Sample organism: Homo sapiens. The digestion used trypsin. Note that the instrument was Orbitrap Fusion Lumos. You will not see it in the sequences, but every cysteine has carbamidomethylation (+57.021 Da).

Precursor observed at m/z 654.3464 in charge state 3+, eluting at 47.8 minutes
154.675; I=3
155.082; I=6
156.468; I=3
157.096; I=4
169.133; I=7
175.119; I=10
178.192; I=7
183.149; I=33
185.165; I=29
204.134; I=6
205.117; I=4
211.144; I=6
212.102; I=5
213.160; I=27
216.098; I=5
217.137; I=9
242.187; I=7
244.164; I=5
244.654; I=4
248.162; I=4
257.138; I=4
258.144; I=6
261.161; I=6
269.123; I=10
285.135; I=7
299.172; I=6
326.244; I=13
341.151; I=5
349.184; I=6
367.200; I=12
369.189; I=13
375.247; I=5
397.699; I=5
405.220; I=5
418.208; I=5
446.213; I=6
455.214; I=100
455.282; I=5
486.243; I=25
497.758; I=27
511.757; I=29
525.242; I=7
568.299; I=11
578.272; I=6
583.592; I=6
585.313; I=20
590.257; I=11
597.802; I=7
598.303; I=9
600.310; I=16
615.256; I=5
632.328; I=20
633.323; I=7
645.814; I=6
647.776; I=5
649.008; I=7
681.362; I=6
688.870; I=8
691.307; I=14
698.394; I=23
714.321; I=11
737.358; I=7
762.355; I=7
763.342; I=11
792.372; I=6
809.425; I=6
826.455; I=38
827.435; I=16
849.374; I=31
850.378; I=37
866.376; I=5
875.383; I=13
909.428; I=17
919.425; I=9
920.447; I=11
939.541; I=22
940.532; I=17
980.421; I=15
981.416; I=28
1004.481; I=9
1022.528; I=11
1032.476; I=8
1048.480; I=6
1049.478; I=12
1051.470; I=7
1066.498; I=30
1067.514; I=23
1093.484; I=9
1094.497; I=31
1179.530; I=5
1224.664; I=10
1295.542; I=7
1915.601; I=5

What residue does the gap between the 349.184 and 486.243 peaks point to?
Here the gap is 137.059, a match for histidine (H) with its residue mass of 137.059.

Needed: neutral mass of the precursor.
Neutral mass = 3 × (m/z − 1.00728) = 1960.017 Da.

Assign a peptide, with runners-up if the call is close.
1. NRDTLHGDIIQLVHSSR: 99%

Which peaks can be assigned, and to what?
175.119 y1; 349.184 y3; 486.243 y4; 585.313 y5; 698.394 y6; 826.455 y7; 939.541 y8; 1224.664 y11; 681.362 y12++; 600.310 b5; 369.189 b6++; 397.699 b7++; 909.428 b8; 455.214 b8++; 511.757 b9++; 568.299 b10++; 632.328 b11++; 688.870 b12++; 809.425 y7-NH3; 405.220 y7-NH3++; 446.213 b8-H2O++

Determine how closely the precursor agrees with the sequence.
The error is -3.3 ppm, given a calculated m/z of 654.3486.

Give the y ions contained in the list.
y1, y3, y4, y5, y6, y7, y8, y11 and y12.

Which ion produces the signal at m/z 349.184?
At m/z 349.184 the ion is y3, which denotes the last 3 residues (SSR), charge 1+.

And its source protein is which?
Unconventional myosin-VIIa (MYO7A, Q13402), residues 569 to 585.